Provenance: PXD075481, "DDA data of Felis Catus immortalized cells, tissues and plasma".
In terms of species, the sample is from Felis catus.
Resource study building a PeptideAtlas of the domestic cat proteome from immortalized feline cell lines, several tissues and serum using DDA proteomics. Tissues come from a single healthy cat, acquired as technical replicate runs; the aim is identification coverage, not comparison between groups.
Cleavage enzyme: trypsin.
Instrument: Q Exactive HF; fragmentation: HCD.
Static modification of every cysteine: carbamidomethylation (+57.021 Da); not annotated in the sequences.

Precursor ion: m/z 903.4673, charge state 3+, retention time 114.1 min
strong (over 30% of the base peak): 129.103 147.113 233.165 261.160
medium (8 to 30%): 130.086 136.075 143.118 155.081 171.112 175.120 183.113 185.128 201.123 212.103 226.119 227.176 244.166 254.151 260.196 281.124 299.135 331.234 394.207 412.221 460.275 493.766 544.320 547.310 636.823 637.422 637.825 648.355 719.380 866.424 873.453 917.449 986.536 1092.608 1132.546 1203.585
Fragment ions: y1 +K (147.113); y2 +L (260.196); y3 +A (331.234); y4 +E (460.275); y5 +S (547.310); y6 +T (648.355); y8 +M[Oxidation]A (866.424); b2 +FI (261.160); b8 (873.453); b9 +I (986.536); y1-18 (129.103); y1-17 (130.086); y11-64 (1132.546); y12-64 (1203.585); a2 (233.165); internal AV-28 (143.118); internal AV (171.112); internal IS-18 (183.113); internal LA (185.128); internal IS (201.123); internal NP (212.103); internal II (227.176); internal SNP-18 (281.124); internal SNP (299.135); internal ISNP (412.221)
Match: FISNPNSIILAVTAANTDM[Oxidation]ATSEALK 90%
Modifications: oxidation on M19 | Calculated mass: 2707.3738 Da | Precursor error: +2.3 ppm | Backbone bonds with an ion: 10 of 25 | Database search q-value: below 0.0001 | Measured neutral mass: 2707.380 Da | Stretches of unproven order: F1-I2, S3-I8, L10-D18, M19-A20